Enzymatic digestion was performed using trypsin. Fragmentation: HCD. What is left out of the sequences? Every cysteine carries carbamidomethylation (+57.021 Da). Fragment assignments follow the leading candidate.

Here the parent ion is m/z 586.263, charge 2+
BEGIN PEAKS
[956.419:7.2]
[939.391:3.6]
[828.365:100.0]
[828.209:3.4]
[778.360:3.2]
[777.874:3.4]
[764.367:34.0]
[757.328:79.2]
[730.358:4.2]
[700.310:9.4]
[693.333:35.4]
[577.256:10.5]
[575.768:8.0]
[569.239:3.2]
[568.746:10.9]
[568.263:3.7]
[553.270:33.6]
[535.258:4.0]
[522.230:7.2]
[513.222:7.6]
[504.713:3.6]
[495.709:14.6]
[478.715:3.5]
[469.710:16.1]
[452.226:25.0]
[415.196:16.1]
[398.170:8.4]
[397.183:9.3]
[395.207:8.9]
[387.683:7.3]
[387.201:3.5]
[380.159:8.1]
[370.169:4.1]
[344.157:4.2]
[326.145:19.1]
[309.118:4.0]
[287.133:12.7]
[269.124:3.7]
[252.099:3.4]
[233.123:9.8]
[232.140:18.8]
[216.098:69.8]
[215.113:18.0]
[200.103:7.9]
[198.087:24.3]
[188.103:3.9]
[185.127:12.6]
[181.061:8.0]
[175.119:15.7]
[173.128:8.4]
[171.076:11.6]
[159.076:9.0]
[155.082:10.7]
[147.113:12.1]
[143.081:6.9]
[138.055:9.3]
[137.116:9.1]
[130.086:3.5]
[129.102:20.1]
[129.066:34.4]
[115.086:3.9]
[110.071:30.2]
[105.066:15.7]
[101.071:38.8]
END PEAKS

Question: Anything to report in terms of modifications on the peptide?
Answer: Yes, the peptide carries oxidation on M7.

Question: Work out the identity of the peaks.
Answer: {"y(1)": 175.119, "y(2)": 232.140, "y(3)": 395.207, "y(4)": 452.226, "y(5)": 553.270, "y(6)": 700.310, "y(7)": 757.328, "y(8)": 828.365, "y(9)": 956.419, "y(9)^2+": 478.715, "y(10)^2+": 522.230, "b(2)": 129.066, "b(3)": 216.098, "b(4)": 344.157, "b(5)": 415.196, "y(2)-NH3": 215.113, "y(5)-H2O": 535.258, "y(7)-CH4SO": 693.333, "y(8)-CH4SO": 764.367, "y(9)-NH3": 939.391, "y(9)-H2O^2+": 469.710, "y(10)-H2O^2+": 513.222, "b(3)-H2O": 198.087, "b(4)-H2O": 326.145, "b(5)-H2O": 397.183, "b(5)-NH3": 398.170, "a(2)": 101.071, "a(3)": 188.103, "a(5)": 387.201, "p-H2O^2+": 577.256, "int AS": 159.076, "int QA": 200.103, "int ASQ-H2O": 269.124, "int ASQ": 287.133}

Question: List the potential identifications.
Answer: {"GASQAGM(+15.99)TGYGR": "99%"}

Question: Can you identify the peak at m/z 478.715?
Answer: It is y(9)^2+ at m/z 478.715: the last 9 residues (QAGMTGYGR), charge 2+.

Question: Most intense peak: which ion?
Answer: The peak at m/z 828.365 comes from y(8), that is, the last 8 residues (AGMTGYGR), charge 1+.

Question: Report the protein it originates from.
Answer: Transgelin (TAGLN, Q01995), residues 184 to 195.

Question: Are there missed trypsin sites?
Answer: No, none.